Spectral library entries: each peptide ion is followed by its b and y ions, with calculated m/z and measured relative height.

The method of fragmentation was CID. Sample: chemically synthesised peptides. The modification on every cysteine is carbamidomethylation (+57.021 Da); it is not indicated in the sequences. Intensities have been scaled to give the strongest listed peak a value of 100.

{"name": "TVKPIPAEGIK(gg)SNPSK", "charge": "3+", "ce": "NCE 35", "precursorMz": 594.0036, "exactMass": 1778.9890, "ions": [[201.123,7,"b2"],[213.639,2,"b4++"],[234.145,8,"y2"],[318.708,4,"b6++"],[329.218,5,"b3"],[331.198,37,"y3"],[354.226,6,"b7++"],[387.709,30,"y6++"],[418.747,6,"b8++"],[426.271,4,"b4"],[444.251,27,"y7++"],[445.241,23,"y4"],[447.258,18,"b9++"],[472.762,40,"y8++"],[503.800,17,"b10++"],[532.273,93,"y5"],[537.283,37,"y9++"],[539.355,38,"b5"],[572.801,36,"y10++"],[621.328,84,"y11++"],[624.869,26,"b11++"],[636.408,12,"b6"],[668.385,16,"b12++"],[677.870,14,"y12++"],[707.445,23,"b7"],[725.407,31,"b13++"],[726.396,85,"y13++"],[774.410,94,"y6"],[790.444,100,"y14++"],[817.449,33,"b15++"],[836.488,21,"b8"],[839.978,5,"y15++"],[887.495,8,"y7"],[893.509,34,"b9"],[944.516,26,"y8"],[1006.593,14,"b10"],[1073.559,3,"y9"],[1241.648,7,"y11"]]}

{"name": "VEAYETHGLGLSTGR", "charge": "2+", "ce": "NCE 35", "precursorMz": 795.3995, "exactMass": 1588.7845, "ions": [[229.118,2,"b2"],[300.155,8,"b3"],[333.188,3,"y3"],[420.220,13,"y4"],[449.249,5,"y9++"],[463.219,3,"b4"],[499.773,6,"y10++"],[500.740,5,"b9++"],[529.251,2,"b10++"],[533.304,8,"y5"],[564.294,4,"y11++"],[585.793,1,"b11++"],[590.326,49,"y6"],[592.261,4,"b5"],[629.309,3,"b12++"],[645.826,16,"y12++"],[679.833,2,"b13++"],[681.344,100,"y13++"],[693.309,4,"b6"],[703.410,25,"y7"],[708.344,15,"b14++"],[745.865,13,"y14++"],[760.431,95,"y8"],[830.368,22,"b7"],[887.389,12,"b8"],[897.490,58,"y9"],[998.538,58,"y10"],[1000.473,32,"b9"],[1057.495,8,"b10"],[1127.580,28,"y11"],[1170.579,17,"b11"],[1257.611,4,"b12"],[1290.644,9,"y12"],[1358.659,2,"b13"],[1361.681,8,"y13"],[1415.680,3,"b14"]]}

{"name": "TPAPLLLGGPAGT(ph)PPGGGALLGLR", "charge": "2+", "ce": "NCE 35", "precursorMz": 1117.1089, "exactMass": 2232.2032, "ions": [[345.224,3,"y3"],[458.309,2,"y4"],[480.282,3,"b5"],[571.393,3,"y5"],[593.366,3,"b6"],[623.321,1,"y13++"],[642.430,2,"y6"],[658.840,1,"y14++"],[699.451,3,"y7"],[706.450,4,"b7"],[707.366,3,"y15++"],[735.877,3,"y16++"],[756.473,3,"y8"],[763.471,6,"b8"],[764.388,2,"y17++"],[813.494,4,"y9"],[820.493,5,"b9"],[877.472,2,"y19++"],[910.547,7,"y10"],[917.545,4,"b10"],[934.014,9,"y20++"],[982.540,21,"y21++"],[988.583,8,"b11"],[1007.600,100,"y11"],[1018.059,10,"y22++"],[1045.604,5,"b12"],[1066.585,4,"y23++"],[1188.614,2,"y12"],[1226.618,3,"b13"],[1245.635,8,"y13"],[1316.672,4,"y14"],[1323.671,1,"b14"],[1413.725,9,"y15"],[1420.724,3,"b15"],[1470.746,27,"y16"],[1527.768,16,"y17"],[1534.766,2,"b17"],[1640.852,5,"y18"],[1662.825,4,"b19"],[1775.909,1,"b20"],[1888.993,2,"b21"]]}

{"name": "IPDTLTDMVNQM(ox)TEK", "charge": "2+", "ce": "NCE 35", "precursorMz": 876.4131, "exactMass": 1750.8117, "ions": [[326.171,5,"b3"],[377.203,8,"y3"],[427.219,15,"b4"],[524.238,10,"y4"],[540.303,13,"b5"],[606.765,3,"y10++"],[641.350,7,"b6"],[652.297,12,"y5"],[713.831,2,"y12++"],[756.377,37,"b7"],[766.340,77,"y6"],[771.345,5,"y13++"],[819.871,95,"y14++"],[865.408,25,"y7"],[887.418,8,"b8"],[986.486,18,"b9"],[996.449,53,"y8"],[1100.529,10,"b10"],[1111.476,50,"y9"],[1212.524,100,"y10"],[1228.588,7,"b11"],[1325.608,18,"y11"],[1375.623,5,"b12"],[1426.655,12,"y12"],[1541.682,10,"y13"],[1605.714,5,"b14"]]}

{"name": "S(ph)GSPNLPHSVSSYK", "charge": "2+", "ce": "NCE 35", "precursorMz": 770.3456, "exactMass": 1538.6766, "ions": [[310.176,2,"y2"],[312.059,1,"b3"],[397.208,3,"y3"],[484.240,12,"y4"],[509.272,1,"y9++"],[523.155,1,"b5"],[583.309,4,"y5"],[614.820,100,"y11++"],[615.761,1,"b12++"],[636.239,9,"b6"],[658.336,11,"y12++"],[670.341,8,"y6"],[686.846,19,"y13++"],[697.293,2,"b13++"],[807.400,4,"y7"],[870.351,3,"b8"],[904.452,60,"y8"],[957.383,1,"b9"],[1017.536,8,"y9"],[1056.451,4,"b10"],[1131.579,2,"y10"],[1143.483,1,"b11"],[1228.632,8,"y11"],[1393.578,3,"b13"]]}

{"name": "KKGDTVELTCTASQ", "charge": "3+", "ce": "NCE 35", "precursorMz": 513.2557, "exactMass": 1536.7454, "ions": [[147.076,2,"y1"],[234.108,13,"y2"],[315.184,3,"b6++"],[379.706,7,"b7++"],[406.193,2,"y4"],[429.246,5,"b4"],[436.248,17,"b8++"],[486.772,10,"b9++"],[566.224,5,"y5"],[617.311,4,"b11++"],[629.362,3,"b6"],[652.829,97,"b12++"],[667.272,4,"y6"],[696.345,100,"b13++"],[705.332,8,"y13++"],[758.404,2,"b7"],[780.356,2,"y7"]]}

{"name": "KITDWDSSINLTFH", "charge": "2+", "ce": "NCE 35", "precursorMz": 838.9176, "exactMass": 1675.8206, "ions": [[242.186,2,"b2"],[303.145,22,"y2"],[343.234,6,"b3"],[404.193,28,"y3"],[458.261,55,"b4"],[517.277,12,"y4"],[580.783,3,"b10++"],[610.291,2,"y10++"],[631.320,40,"y5"],[637.325,3,"b11++"],[644.340,19,"b5"],[667.804,1,"y11++"],[687.849,7,"b12++"],[718.328,4,"y12++"],[744.404,19,"y6"],[759.367,63,"b6"],[761.383,3,"b13++"],[774.870,7,"y13++"],[831.436,17,"y7"],[846.399,4,"b7"],[918.468,84,"y8"],[933.431,11,"b8"],[1033.495,70,"y9"],[1046.515,33,"b9"],[1160.558,18,"b10"],[1219.574,100,"y10"],[1273.642,35,"b11"],[1334.601,24,"y11"],[1374.690,43,"b12"],[1435.649,63,"y12"],[1521.758,73,"b13"],[1548.733,14,"y13"]]}

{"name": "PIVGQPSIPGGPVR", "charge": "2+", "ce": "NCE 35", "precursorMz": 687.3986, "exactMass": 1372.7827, "ions": [[211.144,4,"b2"],[310.213,6,"b3"],[367.234,2,"b4"],[440.256,2,"y9++"],[485.283,1,"y5"],[495.293,23,"b5"],[504.285,2,"y10++"],[582.336,51,"y6"],[592.345,1,"b6"],[695.420,2,"y7"],[782.452,3,"y8"],[792.461,14,"b8"],[879.505,100,"y9"],[1007.563,5,"y10"],[1064.585,17,"y11"],[1163.653,12,"y12"],[1199.678,2,"b13"]]}

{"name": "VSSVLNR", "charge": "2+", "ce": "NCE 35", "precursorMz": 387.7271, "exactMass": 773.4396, "ions": [[175.119,11,"y1"],[187.108,41,"b2"],[274.140,5,"b3"],[289.162,13,"y2"],[294.677,6,"y5++"],[338.193,5,"y6++"],[373.208,16,"b4"],[402.246,54,"y3"],[486.292,5,"b5"],[501.314,16,"y4"],[588.346,100,"y5"],[600.335,3,"b6"],[675.378,22,"y6"]]}

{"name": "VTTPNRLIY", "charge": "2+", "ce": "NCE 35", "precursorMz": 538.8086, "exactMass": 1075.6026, "ions": [[182.081,32,"y1"],[201.123,8,"b2"],[295.165,11,"y2"],[339.700,5,"y5++"],[388.227,14,"y6++"],[391.730,8,"b7++"],[399.224,5,"b4"],[438.751,38,"y7++"],[448.272,100,"b8++"],[489.274,5,"y8++"],[564.350,5,"y4"],[669.368,5,"b6"],[678.393,5,"y5"],[775.446,62,"y6"],[782.452,22,"b7"],[876.494,41,"y7"],[895.536,89,"b8"]]}

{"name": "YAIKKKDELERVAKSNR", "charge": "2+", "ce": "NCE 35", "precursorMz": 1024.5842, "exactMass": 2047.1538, "ions": [[348.192,3,"b3"],[376.194,5,"y3"],[476.287,3,"b4"],[504.289,4,"y4"],[575.326,10,"y5"],[601.336,12,"y10++"],[604.382,16,"b5"],[658.849,1,"y11++"],[674.394,21,"y6"],[722.897,6,"y12++"],[732.477,11,"b6"],[772.943,3,"b13++"],[786.944,13,"y13++"],[830.495,48,"y7"],[836.991,6,"b14++"],[847.504,64,"b7"],[850.992,11,"y14++"],[880.507,3,"b15++"],[907.534,11,"y15++"],[937.528,7,"b16++"],[943.053,7,"y16++"],[959.538,6,"y8"],[976.546,20,"b8"],[1072.622,13,"y9"],[1089.630,4,"b9"],[1201.665,100,"y10"],[1218.673,28,"b10"],[1316.692,8,"y11"],[1374.774,8,"b11"],[1444.787,5,"y12"],[1473.842,5,"b12"],[1544.880,5,"b13"],[1672.974,5,"b14"],[1874.049,7,"b16"]]}

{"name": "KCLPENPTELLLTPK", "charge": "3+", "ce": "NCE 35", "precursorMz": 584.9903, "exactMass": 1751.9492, "ions": [[229.652,1,"y4++"],[244.166,8,"y2"],[286.194,2,"y5++"],[345.213,45,"y3"],[371.681,2,"b6++"],[402.217,8,"b3"],[407.258,1,"y7++"],[420.208,1,"b7++"],[457.781,2,"y8++"],[458.297,14,"y4"],[470.731,6,"b8++"],[499.270,3,"b4"],[506.308,23,"y9++"],[535.253,12,"b9++"],[563.329,16,"y10++"],[571.381,14,"y5"],[591.795,3,"b10++"],[628.312,7,"b5"],[648.337,36,"b11++"],[676.377,10,"y12++"],[684.465,11,"y6"],[704.879,100,"b12++"],[732.919,3,"y13++"],[742.355,17,"b6"],[755.403,38,"b13++"],[803.929,10,"b14++"],[812.934,2,"y14++"],[813.508,13,"y7"],[914.556,2,"y8"],[940.456,2,"b8"],[1011.608,2,"y9"]]}

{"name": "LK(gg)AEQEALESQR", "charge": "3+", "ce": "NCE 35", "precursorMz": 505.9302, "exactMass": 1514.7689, "ions": [[175.119,3,"y1"],[260.130,2,"y4++"],[303.178,9,"y2"],[316.672,20,"y5++"],[342.687,8,"b5++"],[352.190,13,"y6++"],[356.229,9,"b2"],[390.210,56,"y3"],[407.209,25,"b6++"],[416.712,2,"y7++"],[427.266,5,"b3"],[442.727,80,"b7++"],[480.741,3,"y8++"],[499.269,6,"b8++"],[519.252,100,"y4"],[556.309,7,"b4"],[563.791,41,"b9++"],[580.781,4,"y10++"],[607.307,16,"b10++"],[632.336,62,"y5"],[671.336,10,"b11++"],[684.367,12,"b5"],[703.373,14,"y6"],[813.410,11,"b6"],[832.416,3,"y7"],[884.447,23,"b7"],[997.531,2,"b8"]]}